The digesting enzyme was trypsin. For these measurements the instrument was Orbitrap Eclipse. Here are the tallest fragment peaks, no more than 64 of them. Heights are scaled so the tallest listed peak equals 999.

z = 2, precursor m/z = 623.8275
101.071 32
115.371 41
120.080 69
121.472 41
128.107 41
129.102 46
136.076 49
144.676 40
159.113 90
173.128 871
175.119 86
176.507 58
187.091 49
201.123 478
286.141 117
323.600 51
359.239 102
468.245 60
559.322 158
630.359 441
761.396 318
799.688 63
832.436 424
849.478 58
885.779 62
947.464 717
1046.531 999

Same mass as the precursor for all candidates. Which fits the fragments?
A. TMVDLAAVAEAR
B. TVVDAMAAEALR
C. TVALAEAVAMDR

Final answer: B, TVVDAMAAEALR. The matched b and y ions number 1 for A, 9 for B and 3 for C.

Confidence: very high
Peaks accounted for: 173.128 is a(2), 175.119 is y(1), 201.123 is b(2), 286.141 is int. VDA, 359.239 is y(3), 468.245 is b(5)-H2O, 559.322 is y(5), 630.359 is y(6), 761.396 is y(7), 832.436 is y(8), 947.464 is y(9), 1046.531 is y(10)